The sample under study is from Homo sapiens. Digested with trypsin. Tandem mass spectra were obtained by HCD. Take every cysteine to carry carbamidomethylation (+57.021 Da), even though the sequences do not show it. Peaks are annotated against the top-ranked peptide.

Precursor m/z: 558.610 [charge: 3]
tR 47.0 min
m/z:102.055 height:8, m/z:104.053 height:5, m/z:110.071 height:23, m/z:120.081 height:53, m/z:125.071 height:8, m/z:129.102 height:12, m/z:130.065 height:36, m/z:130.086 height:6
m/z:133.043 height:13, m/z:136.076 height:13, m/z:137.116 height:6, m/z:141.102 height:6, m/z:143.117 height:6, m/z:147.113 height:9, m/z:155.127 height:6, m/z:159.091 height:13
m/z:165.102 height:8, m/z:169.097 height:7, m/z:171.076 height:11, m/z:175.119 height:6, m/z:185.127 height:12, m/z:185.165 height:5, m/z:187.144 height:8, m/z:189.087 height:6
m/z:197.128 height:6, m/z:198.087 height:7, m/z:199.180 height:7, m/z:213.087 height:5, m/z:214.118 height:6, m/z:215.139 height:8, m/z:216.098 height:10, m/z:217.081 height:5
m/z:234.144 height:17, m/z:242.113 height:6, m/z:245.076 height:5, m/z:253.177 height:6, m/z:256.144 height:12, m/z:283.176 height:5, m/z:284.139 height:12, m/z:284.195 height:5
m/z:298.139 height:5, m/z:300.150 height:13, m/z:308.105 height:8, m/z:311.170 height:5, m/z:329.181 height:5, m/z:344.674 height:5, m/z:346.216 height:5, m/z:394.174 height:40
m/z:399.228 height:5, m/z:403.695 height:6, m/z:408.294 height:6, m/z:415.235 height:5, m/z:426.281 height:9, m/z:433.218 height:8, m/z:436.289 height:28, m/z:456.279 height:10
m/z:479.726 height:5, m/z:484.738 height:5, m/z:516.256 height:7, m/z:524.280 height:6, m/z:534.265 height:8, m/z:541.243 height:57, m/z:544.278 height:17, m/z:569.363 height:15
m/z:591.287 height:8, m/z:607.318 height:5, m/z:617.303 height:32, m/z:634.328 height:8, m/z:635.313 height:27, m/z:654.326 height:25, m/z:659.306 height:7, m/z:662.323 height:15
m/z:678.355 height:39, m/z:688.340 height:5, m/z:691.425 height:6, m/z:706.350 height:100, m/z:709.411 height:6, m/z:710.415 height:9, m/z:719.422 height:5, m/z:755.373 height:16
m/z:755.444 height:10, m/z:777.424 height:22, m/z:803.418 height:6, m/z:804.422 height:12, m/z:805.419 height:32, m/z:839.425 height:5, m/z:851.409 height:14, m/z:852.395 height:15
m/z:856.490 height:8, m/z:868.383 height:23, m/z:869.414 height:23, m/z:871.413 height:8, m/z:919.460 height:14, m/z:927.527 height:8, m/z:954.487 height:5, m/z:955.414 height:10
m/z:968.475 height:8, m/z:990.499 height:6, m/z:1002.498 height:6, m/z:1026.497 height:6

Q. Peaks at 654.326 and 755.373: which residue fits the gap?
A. For a gap of 101.047, the match is threonine (T), with residue mass 101.048.

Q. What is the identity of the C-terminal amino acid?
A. Lysine, K.

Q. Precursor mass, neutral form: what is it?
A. A neutral mass of 1672.808 Da follows from (m/z − 1.00728) × 3.

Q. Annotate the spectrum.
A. y1 +K (147.113), y2 +S (234.144), y3 +C (394.174), y4 +F (541.243), y5 +L (654.326), y6 +T (755.373), y7 +N (869.414), b3 +RFE (433.218), b4 +T (534.265), b5 +T (635.313), b6 +A (706.350), b7 +V (805.419), b8 +N (919.460), y1-H2O (129.102), y1-NH3 (130.086), y7-H2O (851.409), y7-NH3 (852.395), b4-H2O (516.256), b5-H2O (617.303), b6-H2O (688.340), b6-H2O++ (344.674), b9-H2O (1002.498), a5 (607.318), a6 (678.355), a7 (777.424), int. TL-CO (187.144), int. TL-H2O (197.128), int. NT-H2O (198.087), int. VN (214.118), int. TL (215.139), int. NT (216.098), int. FC (308.105), int. NTL-H2O (311.170), int. NTL (329.181), Imm-E (102.055), Imm-F (120.081), Imm-C(cam) (133.043)

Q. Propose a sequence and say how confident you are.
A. RFETTAVNTLFCSK
How sure: fairly confident, 90%

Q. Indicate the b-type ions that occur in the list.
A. b3, b4, b5, b6, b7 and b8.